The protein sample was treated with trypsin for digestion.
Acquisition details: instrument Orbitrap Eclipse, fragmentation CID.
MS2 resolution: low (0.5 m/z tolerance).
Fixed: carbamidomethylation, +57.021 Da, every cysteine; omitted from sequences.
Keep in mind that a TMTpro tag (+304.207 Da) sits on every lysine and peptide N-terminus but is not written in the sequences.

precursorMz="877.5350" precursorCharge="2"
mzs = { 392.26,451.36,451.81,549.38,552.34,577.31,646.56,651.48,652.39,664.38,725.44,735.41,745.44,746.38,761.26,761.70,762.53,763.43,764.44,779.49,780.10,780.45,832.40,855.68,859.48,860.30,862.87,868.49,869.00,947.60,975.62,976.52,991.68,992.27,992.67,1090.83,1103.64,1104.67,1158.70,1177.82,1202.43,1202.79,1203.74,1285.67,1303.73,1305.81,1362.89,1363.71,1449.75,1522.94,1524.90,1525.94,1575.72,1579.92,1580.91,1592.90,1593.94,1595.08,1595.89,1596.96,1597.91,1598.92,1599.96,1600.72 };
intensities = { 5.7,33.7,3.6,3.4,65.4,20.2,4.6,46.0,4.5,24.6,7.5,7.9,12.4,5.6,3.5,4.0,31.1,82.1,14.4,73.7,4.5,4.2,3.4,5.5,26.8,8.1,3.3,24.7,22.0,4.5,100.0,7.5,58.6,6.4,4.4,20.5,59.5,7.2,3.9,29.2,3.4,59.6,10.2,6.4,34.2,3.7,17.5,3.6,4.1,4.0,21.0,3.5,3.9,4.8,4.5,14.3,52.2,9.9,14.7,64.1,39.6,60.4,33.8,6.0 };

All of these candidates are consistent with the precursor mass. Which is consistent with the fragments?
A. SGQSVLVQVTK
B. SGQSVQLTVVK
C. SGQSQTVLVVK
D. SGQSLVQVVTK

Select A (SGQSVLVQVTK). A count of matched b and y ions gives 17 for A, 11 for B, 11 for C and 13 for D.

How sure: almost certain, 99%
Annotated peaks:
b7: 975.62
b5: 763.43
y4: 779.49
y2: 552.34
b9: 1202.79
b8: 1103.64
y6: 991.68
y3: 651.48
b10: 1303.73
y1: 451.36
y4-NH3: 762.53
y8: 1177.82
b6-NH3: 859.48
prec-H2O 2+: 868.49
b4: 664.38
y7: 1090.83
b3: 577.31
y10: 1362.89
b5 13C: 764.44
b5-H2O: 745.44
b9 13C: 1203.74
b6-NH3 13C: 860.30
a5: 735.41
b7 13C: 976.52
b8 13C: 1104.67
b10-H2O: 1285.67
b1: 392.26
y3 13C: 652.39
a7: 947.60
y9: 1305.81
y10 13C: 1363.71
a3: 549.38